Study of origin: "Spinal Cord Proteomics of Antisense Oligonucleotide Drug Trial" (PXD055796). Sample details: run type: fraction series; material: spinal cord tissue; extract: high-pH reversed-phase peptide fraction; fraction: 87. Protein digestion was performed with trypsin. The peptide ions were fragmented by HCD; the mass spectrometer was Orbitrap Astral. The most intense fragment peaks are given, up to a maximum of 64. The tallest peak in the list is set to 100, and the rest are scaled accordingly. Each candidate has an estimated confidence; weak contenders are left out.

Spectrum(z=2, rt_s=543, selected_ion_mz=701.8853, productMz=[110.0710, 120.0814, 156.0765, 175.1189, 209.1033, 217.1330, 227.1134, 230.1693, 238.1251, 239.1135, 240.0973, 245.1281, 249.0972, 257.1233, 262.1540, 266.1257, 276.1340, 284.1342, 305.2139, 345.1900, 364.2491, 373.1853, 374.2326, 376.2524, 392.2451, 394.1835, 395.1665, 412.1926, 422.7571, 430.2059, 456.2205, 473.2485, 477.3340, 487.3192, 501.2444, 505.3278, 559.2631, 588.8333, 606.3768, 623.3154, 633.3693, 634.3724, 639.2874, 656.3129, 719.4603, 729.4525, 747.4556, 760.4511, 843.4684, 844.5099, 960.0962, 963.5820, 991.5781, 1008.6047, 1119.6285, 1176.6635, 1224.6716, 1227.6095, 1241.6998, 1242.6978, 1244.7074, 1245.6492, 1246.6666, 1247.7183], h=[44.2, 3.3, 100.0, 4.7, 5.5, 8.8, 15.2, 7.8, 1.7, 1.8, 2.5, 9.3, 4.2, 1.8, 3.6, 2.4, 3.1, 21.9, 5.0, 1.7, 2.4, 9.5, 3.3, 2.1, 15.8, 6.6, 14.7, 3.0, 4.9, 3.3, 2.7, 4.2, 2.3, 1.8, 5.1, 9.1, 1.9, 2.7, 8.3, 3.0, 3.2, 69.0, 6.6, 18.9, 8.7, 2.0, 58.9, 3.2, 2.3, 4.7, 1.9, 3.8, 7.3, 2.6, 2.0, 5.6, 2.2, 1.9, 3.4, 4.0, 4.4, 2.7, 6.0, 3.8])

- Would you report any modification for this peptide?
  Yes, it is modified: a TMTpro tag on the N-terminus.

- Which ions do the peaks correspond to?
  156.0765,y(1)
227.1134,y(2)
284.1342,y(3)
412.1926,y(4)
559.2631,y(5)
656.3129,y(6)
392.2451,b(1)
505.3278,b(2)
634.3724,b(3)
747.4556,b(4)
844.5099,b(5)
991.5781,b(6)
1119.6285,b(7)
1176.6635,b(8)
209.1033,y(2)-H2O
266.1257,y(3)-H2O
394.1835,y(4)-H2O
395.1665,y(4)-NH3
639.2874,y(6)-NH3
487.3192,b(2)-H2O
729.4525,b(4)-H2O
364.2491,a(1)
477.3340,a(2)
606.3768,a(3)
719.4603,a(4)
963.5820,a(6)
217.1330,PF-CO internal
245.1281,PF internal
257.1233,QGA internal
276.1340,FQ internal
373.1853,PFQ internal
430.2059,PFQG internal
501.2444,PFQGA internal
110.0710,immonium H
120.0814,immonium F
305.2139,intact tag

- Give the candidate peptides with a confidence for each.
  [+304.2071]-SLELPFQGAH - 0.99